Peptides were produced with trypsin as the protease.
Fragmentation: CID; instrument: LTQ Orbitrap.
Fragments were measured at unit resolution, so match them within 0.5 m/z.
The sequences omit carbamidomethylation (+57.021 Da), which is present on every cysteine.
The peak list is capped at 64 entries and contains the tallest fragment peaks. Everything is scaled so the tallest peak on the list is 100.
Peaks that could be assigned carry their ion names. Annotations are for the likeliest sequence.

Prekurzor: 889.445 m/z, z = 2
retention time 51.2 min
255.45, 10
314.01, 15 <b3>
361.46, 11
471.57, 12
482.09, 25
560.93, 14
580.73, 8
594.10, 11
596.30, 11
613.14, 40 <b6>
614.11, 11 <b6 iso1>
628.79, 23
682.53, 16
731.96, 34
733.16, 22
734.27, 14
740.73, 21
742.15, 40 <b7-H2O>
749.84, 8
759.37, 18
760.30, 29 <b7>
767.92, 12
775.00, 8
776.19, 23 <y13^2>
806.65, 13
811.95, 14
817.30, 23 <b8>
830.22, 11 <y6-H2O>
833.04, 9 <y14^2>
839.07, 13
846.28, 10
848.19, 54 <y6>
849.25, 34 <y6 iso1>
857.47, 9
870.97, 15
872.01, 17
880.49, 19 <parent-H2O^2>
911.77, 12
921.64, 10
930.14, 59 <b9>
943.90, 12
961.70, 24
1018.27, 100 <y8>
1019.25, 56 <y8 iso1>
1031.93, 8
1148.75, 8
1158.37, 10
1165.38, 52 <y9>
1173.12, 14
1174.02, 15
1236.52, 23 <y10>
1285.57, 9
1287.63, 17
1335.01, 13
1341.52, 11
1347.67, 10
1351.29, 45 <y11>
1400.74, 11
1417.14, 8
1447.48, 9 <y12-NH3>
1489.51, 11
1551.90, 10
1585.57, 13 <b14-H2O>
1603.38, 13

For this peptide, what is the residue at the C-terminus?
Arginine, i.e. R.

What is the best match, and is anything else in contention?
LLSLDAFGLNEDEWR (0.99)

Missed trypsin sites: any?
There are none.

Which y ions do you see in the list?
y6, y8, y9, y10, y11, y13 and y14.